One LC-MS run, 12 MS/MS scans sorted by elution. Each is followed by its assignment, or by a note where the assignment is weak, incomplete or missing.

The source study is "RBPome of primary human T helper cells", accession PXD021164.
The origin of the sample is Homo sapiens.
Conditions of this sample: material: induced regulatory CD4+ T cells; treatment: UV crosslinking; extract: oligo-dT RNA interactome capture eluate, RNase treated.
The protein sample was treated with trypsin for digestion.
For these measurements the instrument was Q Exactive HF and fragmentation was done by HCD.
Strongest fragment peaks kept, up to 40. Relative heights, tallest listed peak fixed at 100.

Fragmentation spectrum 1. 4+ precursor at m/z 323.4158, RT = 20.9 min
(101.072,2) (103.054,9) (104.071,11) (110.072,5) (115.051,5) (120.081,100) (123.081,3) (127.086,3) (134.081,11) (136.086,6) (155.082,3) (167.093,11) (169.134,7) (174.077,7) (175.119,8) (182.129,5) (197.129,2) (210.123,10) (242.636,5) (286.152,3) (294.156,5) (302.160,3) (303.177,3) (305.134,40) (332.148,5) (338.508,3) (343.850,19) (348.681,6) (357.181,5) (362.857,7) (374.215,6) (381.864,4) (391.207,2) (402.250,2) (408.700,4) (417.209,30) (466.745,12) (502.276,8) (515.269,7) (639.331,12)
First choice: FGGPVH(cam)HQAQR
Posterior probability: 0.40
Next best: FGGPVHH(cam)QAQR, probability 0.30
Labelled peaks (best match): Imm-Q = 101.072; Imm-H = 110.072; int GG = 115.051; Imm-F = 120.081; int GP-CO = 127.086; int GP = 155.082; int PV-CO = 169.134; y1 = 175.119; int PV = 197.129; y2-NH3 = 286.152; int VH(cam) = 294.156; y2 = 303.177; int H(cam)H = 332.148; y8+++ = 343.850; y9+++ = 362.857; y3 = 374.215; y10+++ = 381.864; int PVH(cam) = 391.207; y6-NH3++ = 408.700; y6++ = 417.209; y7++ = 466.745; y4 = 502.276; y8++ = 515.269; y5 = 639.331

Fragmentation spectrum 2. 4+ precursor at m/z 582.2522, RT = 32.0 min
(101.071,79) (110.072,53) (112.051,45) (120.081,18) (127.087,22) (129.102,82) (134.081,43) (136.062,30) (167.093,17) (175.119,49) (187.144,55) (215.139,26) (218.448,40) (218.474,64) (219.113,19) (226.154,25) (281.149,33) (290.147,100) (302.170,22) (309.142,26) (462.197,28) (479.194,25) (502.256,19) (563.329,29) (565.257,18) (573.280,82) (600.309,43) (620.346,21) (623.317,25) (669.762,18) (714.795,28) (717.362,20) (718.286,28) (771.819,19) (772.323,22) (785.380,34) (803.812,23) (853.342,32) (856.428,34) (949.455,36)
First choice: (cam)-APKPDGPGGGPGGSHM(ox)GGNYGDDR
Posterior probability: 0.30
Labelled peaks: a1 = 101.071; Imm-H = 110.072; y1 = 175.119; y2 = 290.147; y4 = 462.197; y14+++ = 479.194; b6 = 623.317; y13++ = 669.762; y14++ = 718.286; y17-CH4SO++ = 771.819; y17-CH4SO++ 13C = 772.323; y17++ = 803.812; y8 = 853.342

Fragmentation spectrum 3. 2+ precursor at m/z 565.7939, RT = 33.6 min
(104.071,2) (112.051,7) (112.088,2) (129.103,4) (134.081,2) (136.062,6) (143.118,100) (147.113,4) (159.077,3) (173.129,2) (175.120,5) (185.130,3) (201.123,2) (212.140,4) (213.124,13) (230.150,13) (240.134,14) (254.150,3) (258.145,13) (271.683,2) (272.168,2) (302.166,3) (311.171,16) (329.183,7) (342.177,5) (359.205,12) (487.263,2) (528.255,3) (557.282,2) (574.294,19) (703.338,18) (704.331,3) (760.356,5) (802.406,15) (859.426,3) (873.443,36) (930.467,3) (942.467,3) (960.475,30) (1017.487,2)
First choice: (cam)-ISAVESQPSR
Posterior probability: 0.65
Labelled peaks: Imm-R-NH3 = 112.088; a1 = 143.118; int SA = 159.077; y1 = 175.120; a2 = 230.150; b2-H2O = 240.134; b2 = 258.145; b3-H2O = 311.171; b3 = 329.183; y3-NH3 = 342.177; y3 = 359.205; y4 = 487.263; y5 = 574.294; y6 = 703.338; y7 = 802.406; y8 = 873.443; y9-H2O = 942.467; y9 = 960.475

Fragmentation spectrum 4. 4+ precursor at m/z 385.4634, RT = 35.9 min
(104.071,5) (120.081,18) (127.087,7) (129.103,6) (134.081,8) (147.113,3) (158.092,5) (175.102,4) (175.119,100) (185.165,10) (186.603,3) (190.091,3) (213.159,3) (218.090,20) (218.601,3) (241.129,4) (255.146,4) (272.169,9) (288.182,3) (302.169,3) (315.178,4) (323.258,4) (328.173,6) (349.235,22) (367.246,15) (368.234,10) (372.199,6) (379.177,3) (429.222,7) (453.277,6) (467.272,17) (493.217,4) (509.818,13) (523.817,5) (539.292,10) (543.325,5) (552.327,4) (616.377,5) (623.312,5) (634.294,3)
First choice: LR(me2)GPGGPRGGLGGGM(ox)R
Posterior probability: 0.20
Next best: LRGPGGPR(me2)GGLGGGM(ox)R, probability 0.15
Labelled peaks (best match): y1-NH3 = 158.092; y1 = 175.119; y4-CH4SO++ = 186.603; y3++ = 190.091; y4++ = 218.601; y3-CH4SO = 315.178; y4-CH4SO = 372.199; y3 = 379.177; y5-CH4SO = 429.222; b10++ = 467.272; y5 = 493.217; b11++ = 523.817; b12-H2O++ = 543.325; b12++ = 552.327

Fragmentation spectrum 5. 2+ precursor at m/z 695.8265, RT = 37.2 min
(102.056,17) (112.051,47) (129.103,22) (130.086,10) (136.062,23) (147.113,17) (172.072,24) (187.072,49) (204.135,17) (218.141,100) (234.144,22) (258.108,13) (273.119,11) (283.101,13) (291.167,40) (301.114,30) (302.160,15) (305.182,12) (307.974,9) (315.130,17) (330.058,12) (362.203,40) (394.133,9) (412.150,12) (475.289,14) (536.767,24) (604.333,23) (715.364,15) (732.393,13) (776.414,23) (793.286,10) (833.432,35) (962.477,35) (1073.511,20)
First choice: GGGEQETQE(cam)LASK
Posterior probability: 0.30
Labelled peaks: Imm-E = 102.056; y1-H2O = 129.103; y1-NH3 = 130.086; y1 = 147.113; b3 = 172.072; y2 = 234.144; a4 = 273.119; b4-H2O = 283.101; b4 = 301.114; y3 = 305.182; int GEQ = 315.130; b5-NH3 = 412.150; y9-H2O++ = 536.767; y5 = 604.333; y6-NH3 = 715.364; y6 = 732.393; y7 = 833.432; y8 = 962.477; y9-NH3 = 1073.511

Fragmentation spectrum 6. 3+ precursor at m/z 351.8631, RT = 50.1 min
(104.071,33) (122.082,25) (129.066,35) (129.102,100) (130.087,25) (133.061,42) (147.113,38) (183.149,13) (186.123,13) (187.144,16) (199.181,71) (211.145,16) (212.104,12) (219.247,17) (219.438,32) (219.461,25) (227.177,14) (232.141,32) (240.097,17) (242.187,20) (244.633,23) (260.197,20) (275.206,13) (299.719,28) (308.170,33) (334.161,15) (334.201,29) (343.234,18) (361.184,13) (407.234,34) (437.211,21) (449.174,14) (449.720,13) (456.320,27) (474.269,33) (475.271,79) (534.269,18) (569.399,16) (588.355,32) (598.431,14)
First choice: (cam)-IHEPIM(ox)LK
Posterior probability: 0.45
Next best: IH(cam)EPIM(ox)LK, probability 0.30
Labelled peaks (best match): y1-H2O = 129.102; y1-NH3 = 130.087; y1 = 147.113; y2-H2O = 242.187; y2 = 260.197; b2 = 308.170; y3-CH4SO = 343.234; y3 = 407.234; b3 = 437.211; y4-CH4SO = 456.320; b4 = 534.269

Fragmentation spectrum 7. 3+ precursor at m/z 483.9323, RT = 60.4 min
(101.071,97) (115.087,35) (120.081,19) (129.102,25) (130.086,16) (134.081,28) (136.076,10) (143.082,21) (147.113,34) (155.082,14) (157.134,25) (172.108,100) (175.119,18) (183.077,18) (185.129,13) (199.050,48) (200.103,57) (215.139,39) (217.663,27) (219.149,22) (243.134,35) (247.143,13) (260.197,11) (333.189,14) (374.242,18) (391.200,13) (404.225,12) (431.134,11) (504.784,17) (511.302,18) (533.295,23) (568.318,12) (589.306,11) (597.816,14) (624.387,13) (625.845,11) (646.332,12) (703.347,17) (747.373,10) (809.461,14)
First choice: (cam)-AALEAQNALHNIK
Posterior probability: 0.60
Next best: AALE(cam)AQNALHNIK, probability 0.05
Labelled peaks (best match): a1 = 101.071; y1-H2O = 129.102; y1-NH3 = 130.086; y1 = 147.113; int AL-CO = 157.134; a2 = 172.108; int AL = 185.129; b2 = 200.103; int LE-CO = 215.139; int LE = 243.134; y2 = 260.197; y3 = 374.242; y9++ = 504.784; y4 = 511.302; y5 = 624.387; y11++ = 625.845; y7 = 809.461

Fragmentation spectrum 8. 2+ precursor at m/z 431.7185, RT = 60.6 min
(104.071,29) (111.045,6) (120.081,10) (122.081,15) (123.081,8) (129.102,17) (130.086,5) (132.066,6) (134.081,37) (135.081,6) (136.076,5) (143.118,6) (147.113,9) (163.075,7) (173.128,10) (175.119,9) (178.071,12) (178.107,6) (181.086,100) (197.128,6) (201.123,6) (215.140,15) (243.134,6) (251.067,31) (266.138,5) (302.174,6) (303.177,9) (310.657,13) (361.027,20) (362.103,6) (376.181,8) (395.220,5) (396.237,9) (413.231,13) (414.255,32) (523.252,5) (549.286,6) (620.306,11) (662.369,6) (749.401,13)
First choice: ELPFGD(cam)K
Posterior probability: 0.65
Labelled peaks: Imm-F = 120.081; y1-H2O = 129.102; y1-NH3 = 130.086; y1 = 147.113; a2 = 215.140; b2 = 243.134; y5++ = 310.657; y3 = 376.181; y4 = 523.252; y5 = 620.306

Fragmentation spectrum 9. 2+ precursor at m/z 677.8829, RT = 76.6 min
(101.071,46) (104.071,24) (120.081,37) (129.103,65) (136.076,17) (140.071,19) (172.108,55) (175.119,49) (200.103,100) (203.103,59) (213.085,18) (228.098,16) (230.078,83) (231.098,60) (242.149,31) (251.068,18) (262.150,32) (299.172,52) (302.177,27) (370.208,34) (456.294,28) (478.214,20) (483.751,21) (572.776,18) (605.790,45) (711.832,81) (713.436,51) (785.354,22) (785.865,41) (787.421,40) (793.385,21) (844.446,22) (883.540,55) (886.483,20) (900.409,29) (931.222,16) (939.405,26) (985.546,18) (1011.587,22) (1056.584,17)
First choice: (cam)-AAVAVVPLVSEDK
Posterior probability: 0.60
Labelled peaks: a1 = 101.071; y1-H2O = 129.103; a2 = 172.108; b2 = 200.103; int AVA = 242.149; b3 = 299.172; b4 = 370.208; y4 = 478.214; y7 = 787.421; y8 = 886.483; y9 = 985.546; y10 = 1056.584

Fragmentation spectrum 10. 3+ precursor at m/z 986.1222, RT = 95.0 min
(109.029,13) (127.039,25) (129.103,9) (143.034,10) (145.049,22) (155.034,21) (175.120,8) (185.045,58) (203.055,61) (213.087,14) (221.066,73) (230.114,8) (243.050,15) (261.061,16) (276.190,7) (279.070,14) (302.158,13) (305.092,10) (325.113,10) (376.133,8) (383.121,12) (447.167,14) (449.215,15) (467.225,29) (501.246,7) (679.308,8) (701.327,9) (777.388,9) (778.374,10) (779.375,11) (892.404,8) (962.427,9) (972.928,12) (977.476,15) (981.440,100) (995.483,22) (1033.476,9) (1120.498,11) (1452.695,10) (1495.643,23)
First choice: QAQVATGGGPGAPPGSQPDYSAAW(kyn)AEYYR
Posterior probability: 0.40
Labelled peaks: y1 = 175.120; int ATG = 230.114; int PPGSQ = 467.225; y3 = 501.246; y5 = 701.327; y7 = 962.427; y17-NH3++ = 972.928; b12-H2O = 977.476; y17++ = 981.440; b12 = 995.483; y8 = 1033.476; y9 = 1120.498; y12 = 1495.643

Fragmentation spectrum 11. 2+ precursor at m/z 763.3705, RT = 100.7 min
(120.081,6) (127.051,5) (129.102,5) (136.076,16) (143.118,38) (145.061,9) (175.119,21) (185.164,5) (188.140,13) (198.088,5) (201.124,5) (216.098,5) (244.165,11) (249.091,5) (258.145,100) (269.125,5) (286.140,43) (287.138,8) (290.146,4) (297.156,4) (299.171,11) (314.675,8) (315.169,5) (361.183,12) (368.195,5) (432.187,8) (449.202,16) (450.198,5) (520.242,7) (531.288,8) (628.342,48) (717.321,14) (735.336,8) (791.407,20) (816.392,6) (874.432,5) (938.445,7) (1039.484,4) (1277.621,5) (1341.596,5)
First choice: unidentified

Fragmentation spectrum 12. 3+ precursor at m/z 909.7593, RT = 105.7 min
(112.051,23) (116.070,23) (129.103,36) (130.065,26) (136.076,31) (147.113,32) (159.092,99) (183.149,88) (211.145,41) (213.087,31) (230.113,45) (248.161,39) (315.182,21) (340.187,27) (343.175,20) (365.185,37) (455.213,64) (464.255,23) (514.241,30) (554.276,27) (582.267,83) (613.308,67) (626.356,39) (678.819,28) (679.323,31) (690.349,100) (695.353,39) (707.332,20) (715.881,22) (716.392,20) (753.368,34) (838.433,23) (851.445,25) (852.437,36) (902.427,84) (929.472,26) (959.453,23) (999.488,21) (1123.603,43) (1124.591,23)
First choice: (cam)-VWGNVGTVEWADPIEDPDPEVM(ox)AK
Posterior probability: 0.35
Labelled peaks: a1 = 129.103; y1 = 147.113; Imm-W = 159.092; int PI-CO = 183.149; int PI = 211.145; int DP = 213.087; a2 = 315.182; int PIE = 340.187; b2 = 343.175; y3 = 365.185; int DPIE = 455.213; y4 = 464.255; b4 = 514.241; b5 = 613.308; y12++ = 678.819; y12++ 13C = 679.323; y6 = 690.349; b7-H2O = 753.368; y8-CH4SO = 838.433; b8-H2O = 852.437; y8 = 902.427; b9 = 999.488